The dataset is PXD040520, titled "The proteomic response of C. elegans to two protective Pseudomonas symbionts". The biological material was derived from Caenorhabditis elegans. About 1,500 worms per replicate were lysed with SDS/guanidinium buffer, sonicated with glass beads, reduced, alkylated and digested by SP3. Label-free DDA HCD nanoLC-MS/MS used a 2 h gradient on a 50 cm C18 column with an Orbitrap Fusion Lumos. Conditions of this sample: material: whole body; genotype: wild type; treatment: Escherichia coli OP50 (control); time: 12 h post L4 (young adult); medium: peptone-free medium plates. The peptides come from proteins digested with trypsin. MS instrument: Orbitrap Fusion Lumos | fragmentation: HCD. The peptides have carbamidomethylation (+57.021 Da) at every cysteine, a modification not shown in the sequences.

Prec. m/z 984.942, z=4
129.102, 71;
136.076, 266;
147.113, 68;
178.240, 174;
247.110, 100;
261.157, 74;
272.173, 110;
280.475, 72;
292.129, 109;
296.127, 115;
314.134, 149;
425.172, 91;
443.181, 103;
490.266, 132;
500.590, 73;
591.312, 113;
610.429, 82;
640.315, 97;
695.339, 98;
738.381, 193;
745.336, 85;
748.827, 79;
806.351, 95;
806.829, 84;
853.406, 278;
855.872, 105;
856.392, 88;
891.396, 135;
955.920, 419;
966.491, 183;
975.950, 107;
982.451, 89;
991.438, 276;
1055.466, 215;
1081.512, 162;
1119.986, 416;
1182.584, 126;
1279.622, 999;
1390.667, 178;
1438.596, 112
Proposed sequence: DPTETEKEETGAHADVAEAQEYQQPTDIDFTTQGGK, confident, 99%
Modifications: none; Chemical formula: C165H250N44O68; Explained intensity: 80%; Backbone bonds with an ion: 19 of 35; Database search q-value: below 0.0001; Protein: Small ribosomal subunit protein uS2 (rps-0, P46769); Protein positions: 211-246; Protein's organism: Caenorhabditis elegans
Peaks accounted for: {"1279.622": "y12", "955.920": "b18^2", "1119.986": "b21^2", "853.406": "y8", "991.438": "b19^2", "136.076": "Imm-Y", "1055.466": "b20^2", "738.381": "y7", "966.491": "y9", "1390.667": "y13-NH3", "1081.512": "y10", "314.134": "b3", "891.396": "b17^2", "490.266": "y5", "296.127": "b3-H2O", "591.312": "y6", "292.129": "int. YQ", "855.872": "b16^2", "443.181": "b4", "695.339": "y13-H2O^2", "640.315": "y12^2", "806.351": "b15^2", "425.172": "b4-H2O", "748.827": "b14^2", "261.157": "y3", "129.102": "y1-H2O", "147.113": "y1"}